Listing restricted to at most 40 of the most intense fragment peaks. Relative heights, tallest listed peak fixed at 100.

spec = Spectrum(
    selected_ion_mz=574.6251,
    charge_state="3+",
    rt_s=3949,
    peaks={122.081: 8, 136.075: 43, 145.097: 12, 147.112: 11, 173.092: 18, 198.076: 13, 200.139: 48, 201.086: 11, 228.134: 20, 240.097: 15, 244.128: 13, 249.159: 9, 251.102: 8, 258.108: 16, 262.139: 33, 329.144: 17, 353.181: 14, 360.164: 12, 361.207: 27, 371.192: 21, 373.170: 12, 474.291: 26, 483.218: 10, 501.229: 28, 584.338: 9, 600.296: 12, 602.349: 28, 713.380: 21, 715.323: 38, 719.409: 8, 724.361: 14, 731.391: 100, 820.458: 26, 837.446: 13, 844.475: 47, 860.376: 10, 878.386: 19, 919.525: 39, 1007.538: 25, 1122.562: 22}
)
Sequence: TAAEQVDYLEQLVDK
Assignment confidence: 99%
Close rivals: -
Modifications: none
Formula: C75H120N18O28
Calculated mass: 1720.8519 Da
Error: +0.9 ppm
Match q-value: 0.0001
Measured neutral mass: 1720.853 Da
Stretches of unproven order: T1-A2
Peak annotations: 136.075: immonium Y, 145.097: a2, 147.112: y1, 173.092: b2, 200.139: internal-QV-CO, 201.086: internal-AE, 228.134: internal-QV, 240.097: internal-EQ-H2O, 244.128: b3, 258.108: internal-EQ, 262.139: y2, 329.144: internal-AEQ, 353.181: internal-LEQ-H2O, 361.207: y3, 371.192: internal-LEQ, 373.170: b4, 474.291: y4, 483.218: b5-H2O, 501.229: b5, 584.338: y5-H2O, 600.296: b6, 602.349: y5, 713.380: y6-H2O, 715.323: b7, 731.391: y6, 844.475: y7, 860.376: b8-H2O, 878.386: b8, 1007.538: y8, 1122.562: y9

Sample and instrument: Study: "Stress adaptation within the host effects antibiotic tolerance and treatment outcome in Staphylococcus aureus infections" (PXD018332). The specimen is from Staphylococcus aureus. Recorded for this sample: extract: insoluble protein fraction, trypsin digest. The protein sample was treated with trypsin for digestion. Recorded on Q Exactive.